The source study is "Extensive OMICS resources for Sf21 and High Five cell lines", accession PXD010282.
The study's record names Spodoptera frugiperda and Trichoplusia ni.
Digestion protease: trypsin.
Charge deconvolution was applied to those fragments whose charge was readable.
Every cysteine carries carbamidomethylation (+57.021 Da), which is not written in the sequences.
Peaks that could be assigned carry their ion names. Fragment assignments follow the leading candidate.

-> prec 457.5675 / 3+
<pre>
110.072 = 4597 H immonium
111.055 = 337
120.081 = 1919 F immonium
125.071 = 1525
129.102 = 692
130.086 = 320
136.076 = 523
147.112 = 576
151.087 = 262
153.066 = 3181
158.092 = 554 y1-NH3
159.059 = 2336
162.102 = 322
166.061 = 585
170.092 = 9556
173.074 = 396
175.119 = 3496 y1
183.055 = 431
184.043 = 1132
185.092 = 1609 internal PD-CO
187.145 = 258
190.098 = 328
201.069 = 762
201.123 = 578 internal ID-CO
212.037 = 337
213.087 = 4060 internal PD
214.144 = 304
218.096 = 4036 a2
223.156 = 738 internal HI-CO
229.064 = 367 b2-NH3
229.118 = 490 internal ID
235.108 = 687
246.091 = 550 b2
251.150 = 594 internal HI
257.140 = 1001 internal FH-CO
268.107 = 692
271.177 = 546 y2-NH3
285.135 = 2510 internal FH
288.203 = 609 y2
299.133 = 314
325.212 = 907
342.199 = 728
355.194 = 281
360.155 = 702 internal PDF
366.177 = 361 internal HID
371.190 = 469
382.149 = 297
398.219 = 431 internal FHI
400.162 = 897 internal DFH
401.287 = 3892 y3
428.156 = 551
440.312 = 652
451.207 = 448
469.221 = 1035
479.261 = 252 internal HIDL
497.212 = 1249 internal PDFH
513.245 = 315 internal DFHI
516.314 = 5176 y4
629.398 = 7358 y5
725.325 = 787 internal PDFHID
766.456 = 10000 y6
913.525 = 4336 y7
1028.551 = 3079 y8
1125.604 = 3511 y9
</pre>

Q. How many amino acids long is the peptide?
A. The peptide has 11 residues.

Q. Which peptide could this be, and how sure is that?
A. NMPDFHIDLLR
Estimated probability: 99%

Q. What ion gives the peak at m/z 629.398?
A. m/z 629.398 is labelled y5, which refers to the last 5 residues (IDLLR), charge 1+.